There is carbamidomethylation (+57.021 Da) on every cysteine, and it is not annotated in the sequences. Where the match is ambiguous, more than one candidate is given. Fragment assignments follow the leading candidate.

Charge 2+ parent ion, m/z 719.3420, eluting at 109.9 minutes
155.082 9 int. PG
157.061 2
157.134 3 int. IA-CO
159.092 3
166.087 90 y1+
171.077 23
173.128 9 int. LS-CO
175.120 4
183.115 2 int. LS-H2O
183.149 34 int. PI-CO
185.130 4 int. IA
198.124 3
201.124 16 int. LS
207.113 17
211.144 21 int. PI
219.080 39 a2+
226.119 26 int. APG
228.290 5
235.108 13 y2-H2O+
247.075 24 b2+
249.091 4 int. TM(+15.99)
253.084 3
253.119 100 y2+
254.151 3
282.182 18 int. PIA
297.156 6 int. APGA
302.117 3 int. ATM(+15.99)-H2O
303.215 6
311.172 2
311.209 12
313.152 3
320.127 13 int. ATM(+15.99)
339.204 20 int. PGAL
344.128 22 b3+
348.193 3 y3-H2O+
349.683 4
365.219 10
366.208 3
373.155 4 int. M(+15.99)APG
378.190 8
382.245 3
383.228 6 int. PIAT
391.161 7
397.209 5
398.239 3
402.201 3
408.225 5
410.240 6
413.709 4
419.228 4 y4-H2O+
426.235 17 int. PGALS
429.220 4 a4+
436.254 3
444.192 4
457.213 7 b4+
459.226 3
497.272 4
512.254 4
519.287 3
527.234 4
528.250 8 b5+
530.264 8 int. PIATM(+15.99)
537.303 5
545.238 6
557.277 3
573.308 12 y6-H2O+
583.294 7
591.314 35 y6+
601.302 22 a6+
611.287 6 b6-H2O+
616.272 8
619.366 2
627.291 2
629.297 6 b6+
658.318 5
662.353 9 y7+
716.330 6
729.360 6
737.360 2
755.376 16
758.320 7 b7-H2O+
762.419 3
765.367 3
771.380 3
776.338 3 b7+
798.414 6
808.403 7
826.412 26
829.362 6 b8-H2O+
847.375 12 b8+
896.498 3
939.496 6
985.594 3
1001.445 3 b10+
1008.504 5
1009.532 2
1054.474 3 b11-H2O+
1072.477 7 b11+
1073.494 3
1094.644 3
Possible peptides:
#1 DMPIATM(+15.99)APGALSF | 0.99
Modifications: oxidation on M7 | Theoretical neutral mass: 1436.6680 Da | Explained intensity: 68% | Bonds covered: 11 of 13 | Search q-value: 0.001 | Specificity: one end was not made by the enzyme | Order not shown by the fragments: D1-M2, P9-G10

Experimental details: Taxon: Bombyx mori. Sample details: material: whole animal; time: egg, freshly laid (white); stage: egg. Cleavage enzyme: trypsin. Precursors were fragmented using HCD; instrument: Orbitrap Exploris 480.